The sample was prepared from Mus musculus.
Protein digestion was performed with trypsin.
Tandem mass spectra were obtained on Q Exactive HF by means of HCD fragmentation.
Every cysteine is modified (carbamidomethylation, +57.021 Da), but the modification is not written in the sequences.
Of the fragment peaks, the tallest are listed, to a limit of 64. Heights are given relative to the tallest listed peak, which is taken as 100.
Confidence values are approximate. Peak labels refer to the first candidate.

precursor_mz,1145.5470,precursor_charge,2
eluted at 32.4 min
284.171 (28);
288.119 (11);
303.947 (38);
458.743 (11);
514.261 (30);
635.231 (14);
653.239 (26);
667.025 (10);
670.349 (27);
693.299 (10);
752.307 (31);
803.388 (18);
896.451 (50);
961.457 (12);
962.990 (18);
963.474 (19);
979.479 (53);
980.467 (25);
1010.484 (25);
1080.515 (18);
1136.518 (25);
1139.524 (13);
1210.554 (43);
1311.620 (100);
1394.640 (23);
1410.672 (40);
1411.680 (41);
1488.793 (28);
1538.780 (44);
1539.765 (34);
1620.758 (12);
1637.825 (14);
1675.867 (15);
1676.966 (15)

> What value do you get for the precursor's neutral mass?
Neutral mass = 2 × (m/z − 1.00728) = 2289.079 Da.

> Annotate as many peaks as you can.
* 284.17 = y2
* 514.26 = y4
* 670.35 = y6
* 896.45 = y8
* 1010.48 = y9
* 1139.52 = y10
* 1210.55 = y11
* 1311.62 = y12
* 1410.67 = y13
* 1538.78 = y14
* 1637.83 = y15
* 962.99 = y18(2+)
* 653.24 = b6
* 752.31 = b7
* 979.48 = b9
* 1080.52 = b10
* 1394.64 = b13
* 1620.76 = b15
* 635.23 = b6-H2O
* 961.46 = b9-H2O
* 1136.52 = p-H2O(2+)
* 288.12 = internal TGE
* 1411.68 = y13+i

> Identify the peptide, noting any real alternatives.
SYDTGEVKVTAENPEGVTEHK
Confidence: 0.99
Other candidates: -

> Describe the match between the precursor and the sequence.
Calculated m/z 1145.5453 implies an error of +1.5 ppm.

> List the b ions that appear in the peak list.
b6, b7, b9, b10, b13 and b15.

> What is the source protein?
Titin (Ttn, A2ASS6), residues 1910 to 1930.

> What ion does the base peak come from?
At m/z 1311.620 the ion is y12, which denotes the last 12 residues (TAENPEGVTEHK), charge 1+.